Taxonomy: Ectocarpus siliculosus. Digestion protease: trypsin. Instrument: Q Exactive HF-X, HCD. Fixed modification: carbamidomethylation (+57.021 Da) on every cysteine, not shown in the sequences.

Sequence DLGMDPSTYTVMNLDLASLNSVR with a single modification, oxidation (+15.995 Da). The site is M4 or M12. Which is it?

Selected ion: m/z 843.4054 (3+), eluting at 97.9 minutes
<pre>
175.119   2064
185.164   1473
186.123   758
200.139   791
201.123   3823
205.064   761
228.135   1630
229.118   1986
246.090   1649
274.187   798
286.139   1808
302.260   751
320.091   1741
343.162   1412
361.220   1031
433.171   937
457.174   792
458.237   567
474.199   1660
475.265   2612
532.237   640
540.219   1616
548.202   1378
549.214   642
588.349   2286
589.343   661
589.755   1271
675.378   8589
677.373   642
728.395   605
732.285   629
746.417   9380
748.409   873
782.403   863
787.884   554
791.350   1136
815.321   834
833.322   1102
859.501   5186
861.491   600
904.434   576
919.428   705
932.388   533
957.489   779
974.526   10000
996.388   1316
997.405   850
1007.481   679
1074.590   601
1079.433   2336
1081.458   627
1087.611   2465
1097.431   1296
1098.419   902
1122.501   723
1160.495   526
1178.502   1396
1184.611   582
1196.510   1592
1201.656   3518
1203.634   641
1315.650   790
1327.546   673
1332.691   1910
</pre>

M4 carries the modification: DLGM[Oxidation]DPSTYTVMNLDLASLNSVR. With the modification on M4 there is a fit to b_5 at 548.202, b_11 at 1196.510 and y_12 at 1332.691; with it on M12 there is not.

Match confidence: secure
Ions assigned: 175.119 [y_1], 200.139 [NL-CO internal], 201.123 [a_2], 205.064 [GM[Oxidation] internal], 228.135 [NL internal], 229.118 [b_2], 246.090 [MN internal], 274.187 [y_2], 286.139 [b_3], 320.091 [GM[Oxidation]D internal], 343.162 [NLD internal], 361.220 [y_3], 433.171 [b_4], 458.237 [y_4-NH3], 474.199 [MNLD internal], 475.265 [y_4], 548.202 [b_5], 588.349 [y_5], 675.378 [y_6], 728.395 [y_7-H2O], 732.285 [b_7], 746.417 [y_7], 815.321 [b_8-H2O], 859.501 [y_8], 957.489 [y_9-NH3], 974.526 [y_9], 996.388 [b_9], 1079.433 [b_10-H2O], 1087.611 [y_10], 1097.431 [b_10], 1178.502 [b_11-H2O], 1184.611 [y_11-NH3], 1196.510 [b_11], 1201.656 [y_11], 1315.650 [y_12-NH3], 1327.546 [b_12], 1332.691 [y_12]